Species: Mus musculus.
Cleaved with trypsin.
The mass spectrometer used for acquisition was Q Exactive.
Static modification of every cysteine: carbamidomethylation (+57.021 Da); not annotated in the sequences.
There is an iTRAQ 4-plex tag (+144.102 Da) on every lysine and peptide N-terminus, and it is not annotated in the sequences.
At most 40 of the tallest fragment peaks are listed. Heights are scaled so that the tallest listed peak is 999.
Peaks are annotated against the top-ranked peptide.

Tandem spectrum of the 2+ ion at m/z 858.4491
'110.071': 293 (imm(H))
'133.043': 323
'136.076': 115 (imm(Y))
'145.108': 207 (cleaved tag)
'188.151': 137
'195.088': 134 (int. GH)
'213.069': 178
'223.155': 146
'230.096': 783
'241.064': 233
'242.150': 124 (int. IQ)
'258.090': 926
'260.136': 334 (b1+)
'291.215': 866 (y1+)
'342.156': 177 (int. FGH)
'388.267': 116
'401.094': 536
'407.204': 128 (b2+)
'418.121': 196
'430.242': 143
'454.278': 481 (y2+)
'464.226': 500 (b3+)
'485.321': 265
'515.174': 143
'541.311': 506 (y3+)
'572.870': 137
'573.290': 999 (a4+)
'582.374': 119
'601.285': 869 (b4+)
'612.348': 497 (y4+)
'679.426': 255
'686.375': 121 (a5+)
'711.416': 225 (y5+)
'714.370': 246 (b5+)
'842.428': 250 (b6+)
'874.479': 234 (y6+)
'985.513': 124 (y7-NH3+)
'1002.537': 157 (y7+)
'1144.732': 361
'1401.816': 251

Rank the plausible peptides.
1. DFGHIQYVASYK: near certain

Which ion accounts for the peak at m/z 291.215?
The peak at m/z 291.215 is assigned to y1+, which represents the last residue (K), charge 1+.